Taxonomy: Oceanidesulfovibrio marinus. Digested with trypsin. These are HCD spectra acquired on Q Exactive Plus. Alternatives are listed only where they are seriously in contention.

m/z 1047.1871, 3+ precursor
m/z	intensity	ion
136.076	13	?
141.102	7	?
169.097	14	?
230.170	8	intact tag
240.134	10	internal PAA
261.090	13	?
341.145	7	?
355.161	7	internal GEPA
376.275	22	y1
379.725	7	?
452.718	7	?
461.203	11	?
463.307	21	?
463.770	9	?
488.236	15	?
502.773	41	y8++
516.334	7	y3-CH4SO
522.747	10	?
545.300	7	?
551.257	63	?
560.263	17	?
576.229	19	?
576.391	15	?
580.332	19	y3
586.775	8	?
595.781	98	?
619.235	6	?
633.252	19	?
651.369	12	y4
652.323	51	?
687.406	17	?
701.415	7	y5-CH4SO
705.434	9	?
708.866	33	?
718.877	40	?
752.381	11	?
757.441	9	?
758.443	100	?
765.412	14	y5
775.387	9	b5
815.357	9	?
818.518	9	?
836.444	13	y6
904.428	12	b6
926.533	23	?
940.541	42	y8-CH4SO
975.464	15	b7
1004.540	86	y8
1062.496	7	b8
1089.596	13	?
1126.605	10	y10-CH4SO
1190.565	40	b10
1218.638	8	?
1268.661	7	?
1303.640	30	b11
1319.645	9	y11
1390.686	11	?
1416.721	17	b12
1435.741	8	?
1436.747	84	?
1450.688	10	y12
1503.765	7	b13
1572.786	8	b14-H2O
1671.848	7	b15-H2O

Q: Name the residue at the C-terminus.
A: It is lysine (K).

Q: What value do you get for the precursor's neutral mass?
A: Taking the proton mass 1.00728 off the m/z and then multiplying by 3 gives 3138.539 Da.

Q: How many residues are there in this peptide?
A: 27 residues long.

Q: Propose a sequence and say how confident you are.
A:
* (+229.16)-ALDMDEASGALISSVMEGEPAANAGM(+15.99)K(+229.16), probability 99%

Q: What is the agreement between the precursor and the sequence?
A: A theoretical m/z of 1047.1836 puts the error at +3.4 ppm.